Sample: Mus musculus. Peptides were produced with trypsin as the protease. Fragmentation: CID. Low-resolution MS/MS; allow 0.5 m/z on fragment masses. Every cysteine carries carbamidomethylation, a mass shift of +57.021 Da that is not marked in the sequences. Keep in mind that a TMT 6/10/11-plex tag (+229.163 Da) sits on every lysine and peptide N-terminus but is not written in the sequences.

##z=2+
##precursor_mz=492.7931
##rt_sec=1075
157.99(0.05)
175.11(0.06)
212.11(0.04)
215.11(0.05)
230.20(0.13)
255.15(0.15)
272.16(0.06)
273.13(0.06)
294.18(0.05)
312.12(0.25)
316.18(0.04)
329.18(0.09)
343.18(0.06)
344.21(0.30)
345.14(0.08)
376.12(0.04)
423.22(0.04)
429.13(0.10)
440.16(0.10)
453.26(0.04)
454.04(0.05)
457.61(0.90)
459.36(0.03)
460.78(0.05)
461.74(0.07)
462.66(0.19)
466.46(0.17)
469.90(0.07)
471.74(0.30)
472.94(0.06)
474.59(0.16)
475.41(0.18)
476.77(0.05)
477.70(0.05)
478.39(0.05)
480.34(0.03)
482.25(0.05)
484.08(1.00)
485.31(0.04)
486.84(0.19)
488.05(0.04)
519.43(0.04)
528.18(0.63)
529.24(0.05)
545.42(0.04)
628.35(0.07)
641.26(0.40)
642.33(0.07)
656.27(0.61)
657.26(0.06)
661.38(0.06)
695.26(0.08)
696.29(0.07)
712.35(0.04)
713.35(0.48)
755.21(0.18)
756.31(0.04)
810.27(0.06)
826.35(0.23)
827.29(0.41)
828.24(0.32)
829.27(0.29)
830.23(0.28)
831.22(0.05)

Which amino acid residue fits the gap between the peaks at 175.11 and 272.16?
Here the gap is 97.05, a match for proline (P) with its residue mass of 97.05.

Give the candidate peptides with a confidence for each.
NLAQGPR
Estimated confidence: very strong, 99%

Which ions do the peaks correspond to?
175.11 (y1); 272.16 (y2); 329.18 (y3); 641.26 (y6); 344.21 (b1); 656.27 (b4); 713.35 (b5); 810.27 (b6); 157.99 (y1-NH3); 255.15 (y2-NH3); 312.12 (y3-NH3); 695.26 (b5-H2O); 316.18 (a1); 429.13 (a2); 440.16 (b2-NH3 or y4-NH3); 528.18 (y5 or b3); 484.08 (p-H2O^2); 642.33 (y6 isotope); 657.26 (b4 isotope)

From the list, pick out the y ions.
y1, y2, y3 and y6.

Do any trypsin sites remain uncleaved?
Count: 0.

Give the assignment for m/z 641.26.
m/z 641.26 is due to y6, that is, the last 6 residues (LAQGPR), charge 1+.

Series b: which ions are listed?
b1, b4, b5 and b6.